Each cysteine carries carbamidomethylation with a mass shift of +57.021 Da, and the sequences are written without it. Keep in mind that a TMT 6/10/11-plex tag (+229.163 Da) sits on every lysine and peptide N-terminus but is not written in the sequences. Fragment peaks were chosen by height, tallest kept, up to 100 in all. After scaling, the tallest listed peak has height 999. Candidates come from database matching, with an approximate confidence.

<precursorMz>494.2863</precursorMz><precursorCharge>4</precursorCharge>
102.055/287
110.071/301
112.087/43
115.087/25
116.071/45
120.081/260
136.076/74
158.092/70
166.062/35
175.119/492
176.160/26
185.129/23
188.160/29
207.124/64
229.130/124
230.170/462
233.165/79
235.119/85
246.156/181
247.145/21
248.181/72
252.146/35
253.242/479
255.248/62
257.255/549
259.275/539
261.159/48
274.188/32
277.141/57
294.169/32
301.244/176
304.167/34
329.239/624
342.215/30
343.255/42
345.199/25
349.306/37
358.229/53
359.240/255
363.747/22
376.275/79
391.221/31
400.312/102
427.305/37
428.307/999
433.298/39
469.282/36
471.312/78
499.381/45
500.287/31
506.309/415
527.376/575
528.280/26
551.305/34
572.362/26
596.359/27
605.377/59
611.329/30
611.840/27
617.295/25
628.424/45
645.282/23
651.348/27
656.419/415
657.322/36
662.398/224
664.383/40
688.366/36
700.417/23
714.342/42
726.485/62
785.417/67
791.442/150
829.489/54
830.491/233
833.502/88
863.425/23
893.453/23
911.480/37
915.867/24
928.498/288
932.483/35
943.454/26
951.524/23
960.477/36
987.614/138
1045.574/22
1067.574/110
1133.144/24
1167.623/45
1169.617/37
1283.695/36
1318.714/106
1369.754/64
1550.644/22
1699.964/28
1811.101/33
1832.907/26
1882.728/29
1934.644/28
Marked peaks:
* 175.119 = y1
* 246.156 = y2
* 359.240 = y3
* 506.309 = y4
* 605.377 = y5
* 662.398 = y6
* 791.442 = y7
* 928.498 = y8
* 611.329 = y10++
* 1318.714 = y11
* 329.239 = b1
* 428.307 = b2
* 527.376 = b3
* 656.419 = b4
* 1369.754 = b10
* 158.092 = y1-NH3
* 229.130 = y2-NH3
* 342.215 = y3-NH3
* 911.480 = y8-NH3
* 1067.574 = y9-NH3
* 651.348 = y11-NH3++
* 301.244 = a1
* 400.312 = a2
* 499.381 = a3
* 628.424 = a4
* 185.129 = internal IA
* 207.124 = internal PH-CO
* 233.165 = internal FI-CO
* 235.119 = internal PH
* 247.145 = internal VF
* 261.159 = internal FI
* 294.169 = internal HR
* 304.167 = internal GVF
* 391.221 = internal PHR
* 528.280 = internal PHRH
* 657.322 = internal PHRHE
* 714.342 = internal PHRHEG
* 102.055 = immonium E
* 110.071 = immonium H
* 112.087 = immonium R-NH3
* 120.081 = immonium F
* 230.170 = tag ion
Top hit: VVVEPHRHEGVFIAR
Reliability: 99%
Mods: only the fixed ones; Chemical formula: C87[13C]4H145N26[15N]O22; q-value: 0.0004; Protein match: rRNA 2'-O-methyltransferase fibrillarin (MGAL_10B073723, A0A8B6ENU1); Species: Mytilus galloprovincialis; Neutral mass: 1973.116 Da; Order not fixed by the main ion series: H6-R7

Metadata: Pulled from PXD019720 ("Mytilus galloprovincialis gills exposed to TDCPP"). Taxonomy: Mytilus galloprovincialis. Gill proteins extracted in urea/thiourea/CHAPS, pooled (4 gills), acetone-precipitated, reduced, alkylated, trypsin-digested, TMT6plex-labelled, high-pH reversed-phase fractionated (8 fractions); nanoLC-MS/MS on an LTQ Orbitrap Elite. Sample conditions: run type: fraction series; material: gills; mixed conditions: control, solvent control (acetone) and TDCPP 10 µg/L at 7 and 28 days; extract: high pH reversed-phase peptide fraction; fraction: fraction 5. The digestion used trypsin. The instrument used was LTQ Orbitrap Elite.